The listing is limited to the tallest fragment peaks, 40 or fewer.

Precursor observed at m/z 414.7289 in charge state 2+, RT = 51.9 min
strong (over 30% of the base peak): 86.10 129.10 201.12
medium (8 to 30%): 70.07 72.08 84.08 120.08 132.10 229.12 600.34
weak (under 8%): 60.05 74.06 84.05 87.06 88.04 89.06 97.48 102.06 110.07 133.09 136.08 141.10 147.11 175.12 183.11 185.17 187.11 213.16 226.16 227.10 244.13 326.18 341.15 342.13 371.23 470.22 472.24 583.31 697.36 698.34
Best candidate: DLKPENL, probability 0.20 or DLKPENI, probability 0.20 or DIKPENI, probability 0.20 or DIKPENL, probability 0.20
What each peak is, taking the likeliest candidate: 70.07 is imm P | 84.05 is imm E-18 | 84.08 is imm K-17 | 86.10 is imm L/I | 87.06 is imm N | 88.04 is a1 | 102.06 is imm E | 132.10 is y1 | 201.12 is a2 | 226.16 is internal-KP | 227.10 is internal-PE | 229.12 is b2 | 341.15 is internal-PEN | 472.24 is y4 | 583.31 is b5 | 600.34 is y5 | 697.36 is b6

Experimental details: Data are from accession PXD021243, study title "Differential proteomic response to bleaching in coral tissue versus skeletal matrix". Sample details: organism: Montipora capitata; material: skeletal matrix; treatment: non-bleached. Proteins were cut into peptides with trypsin. Peptides were fragmented with HCD and the spectra were recorded on Q Exactive.